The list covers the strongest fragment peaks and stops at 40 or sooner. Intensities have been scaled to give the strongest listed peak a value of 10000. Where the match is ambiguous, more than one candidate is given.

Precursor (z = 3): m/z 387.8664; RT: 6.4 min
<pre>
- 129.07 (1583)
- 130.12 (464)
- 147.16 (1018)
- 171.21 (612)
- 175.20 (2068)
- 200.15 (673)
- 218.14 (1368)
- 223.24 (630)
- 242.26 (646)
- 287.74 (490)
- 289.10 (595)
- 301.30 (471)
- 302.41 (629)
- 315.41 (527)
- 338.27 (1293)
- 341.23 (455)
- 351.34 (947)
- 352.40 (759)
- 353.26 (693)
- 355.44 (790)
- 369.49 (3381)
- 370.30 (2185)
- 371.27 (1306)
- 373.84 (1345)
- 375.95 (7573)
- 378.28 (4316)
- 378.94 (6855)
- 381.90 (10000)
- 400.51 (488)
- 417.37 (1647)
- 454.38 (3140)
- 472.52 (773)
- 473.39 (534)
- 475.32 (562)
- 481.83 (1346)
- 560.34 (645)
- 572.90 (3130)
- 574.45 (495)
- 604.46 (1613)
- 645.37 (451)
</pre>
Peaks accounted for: y1 175.20, b2 200.15, y4++ 223.24, y5++ 287.74, a3 301.30, y6++ 338.27, y7++ 373.84, parent-H2O+++ 381.90, y8++ 417.37, y9++ 481.83, y5 574.45
Top hit: QAESATEAAKR
Match confidence: secure
Modifications: none; Molecular formula: C46H80N16O19; Error: -1.0 ppm; Share of listed intensity explained: 30%; Neutral mass: 1160.577 Da; Residues the ladder does not order: Q1-A2, A8-K10

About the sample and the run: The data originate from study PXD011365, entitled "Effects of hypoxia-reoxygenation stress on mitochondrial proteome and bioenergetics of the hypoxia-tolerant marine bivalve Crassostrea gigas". Sample: Magallana gigas. The sample: material: gill mitochondria. Enzyme used for proteolysis: trypsin. Frag. method: CID. Low-resolution MS/MS; allow 0.5 m/z on fragment masses.